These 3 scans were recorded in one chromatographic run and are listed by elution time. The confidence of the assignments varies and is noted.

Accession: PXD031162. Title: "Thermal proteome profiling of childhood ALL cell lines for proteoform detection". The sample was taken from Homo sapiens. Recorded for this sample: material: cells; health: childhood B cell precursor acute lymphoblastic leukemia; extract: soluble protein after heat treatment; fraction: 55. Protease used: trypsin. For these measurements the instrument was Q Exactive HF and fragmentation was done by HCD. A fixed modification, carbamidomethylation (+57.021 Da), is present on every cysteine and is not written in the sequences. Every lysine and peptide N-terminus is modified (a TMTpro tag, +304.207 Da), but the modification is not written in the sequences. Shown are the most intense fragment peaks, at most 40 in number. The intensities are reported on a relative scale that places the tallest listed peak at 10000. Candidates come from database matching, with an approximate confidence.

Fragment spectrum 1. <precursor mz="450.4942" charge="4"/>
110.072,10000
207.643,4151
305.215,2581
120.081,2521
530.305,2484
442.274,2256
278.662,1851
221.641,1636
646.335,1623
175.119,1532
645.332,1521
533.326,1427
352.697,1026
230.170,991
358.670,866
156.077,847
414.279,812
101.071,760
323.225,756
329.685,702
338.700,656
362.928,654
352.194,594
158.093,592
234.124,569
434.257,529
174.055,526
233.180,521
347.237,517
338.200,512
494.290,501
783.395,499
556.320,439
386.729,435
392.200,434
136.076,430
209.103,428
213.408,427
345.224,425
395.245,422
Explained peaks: none
Likeliest peptide: unknown

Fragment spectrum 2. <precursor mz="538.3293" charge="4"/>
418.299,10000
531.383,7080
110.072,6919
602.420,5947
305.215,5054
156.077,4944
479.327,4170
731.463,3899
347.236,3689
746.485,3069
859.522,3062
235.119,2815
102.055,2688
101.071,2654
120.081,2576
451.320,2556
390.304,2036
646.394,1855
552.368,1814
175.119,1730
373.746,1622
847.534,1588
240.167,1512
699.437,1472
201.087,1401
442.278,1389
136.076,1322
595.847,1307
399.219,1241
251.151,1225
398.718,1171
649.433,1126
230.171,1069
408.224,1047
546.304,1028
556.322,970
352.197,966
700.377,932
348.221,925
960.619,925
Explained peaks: none
Likeliest peptide: unassigned

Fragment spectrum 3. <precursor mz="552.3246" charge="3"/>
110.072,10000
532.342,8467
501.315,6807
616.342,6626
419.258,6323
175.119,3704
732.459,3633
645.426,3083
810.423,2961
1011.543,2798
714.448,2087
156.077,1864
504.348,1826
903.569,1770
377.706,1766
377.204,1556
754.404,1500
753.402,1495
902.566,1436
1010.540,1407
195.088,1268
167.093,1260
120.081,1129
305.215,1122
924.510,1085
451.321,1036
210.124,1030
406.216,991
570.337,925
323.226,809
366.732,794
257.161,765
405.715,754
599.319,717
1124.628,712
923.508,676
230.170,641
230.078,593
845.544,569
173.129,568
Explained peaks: none
Likeliest peptide: none found